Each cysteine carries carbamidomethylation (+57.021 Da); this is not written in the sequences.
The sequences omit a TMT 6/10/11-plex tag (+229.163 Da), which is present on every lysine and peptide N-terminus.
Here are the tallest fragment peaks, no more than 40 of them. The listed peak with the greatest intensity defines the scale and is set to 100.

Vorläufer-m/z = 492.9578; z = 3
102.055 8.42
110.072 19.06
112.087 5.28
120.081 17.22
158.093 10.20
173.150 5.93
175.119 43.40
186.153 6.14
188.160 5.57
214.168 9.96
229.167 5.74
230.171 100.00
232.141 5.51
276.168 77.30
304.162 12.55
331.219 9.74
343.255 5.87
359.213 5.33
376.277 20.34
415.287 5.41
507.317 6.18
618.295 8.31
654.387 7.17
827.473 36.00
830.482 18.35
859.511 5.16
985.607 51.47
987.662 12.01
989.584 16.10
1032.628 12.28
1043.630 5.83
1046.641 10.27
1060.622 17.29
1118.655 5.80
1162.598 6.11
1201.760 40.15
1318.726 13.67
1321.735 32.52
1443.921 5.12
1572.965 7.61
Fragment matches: 230.171 (cleaved tag) | 175.119 (y1) | 1060.622 (b5) | 989.584 (b4) | 304.162 (y2) | 1032.628 (a5) | 158.093 (y1-NH3) | 331.219 (a1) | 102.055 (imm. E) | 1118.655 (y7) | 359.213 (b1) | 112.087 (imm. R-NH3)
Top hit: ESWKALER [99%]
Formula: C61[13C]8H111N15[15N]2O18
Calculated monoisotopic mass: 1475.8502 Da
Precursor mass error: +0.9 ppm
Bonds covered: 5 of 7
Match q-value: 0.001
Protein match: Thiol S-methyltransferase TMT1A (TMT1A, Q9H8H3)
Position in protein: 207-214
Species: Homo sapiens
Precursor neutral mass: 1475.852 Da
Residues the ladder does not order: S2-K4

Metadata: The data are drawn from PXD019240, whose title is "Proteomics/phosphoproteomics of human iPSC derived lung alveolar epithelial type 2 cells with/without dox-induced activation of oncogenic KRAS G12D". This one is from Homo sapiens. Sample details: strain: iPSC line with NKX2-1 GFP and SFTPC tdTomato reporters; material: iPSC-derived alveolar epithelial type 2 cells; genotype: doxycycline-inducible KRAS G12D in AAVS1; extract: whole proteome; tmt mix: doxycycline vs vehicle. For digestion, trypsin was used. The instrument used was Q Exactive HF-X. Peaks come from MaxQuant's processed lists, in which most multiply charged fragments are given as 1+.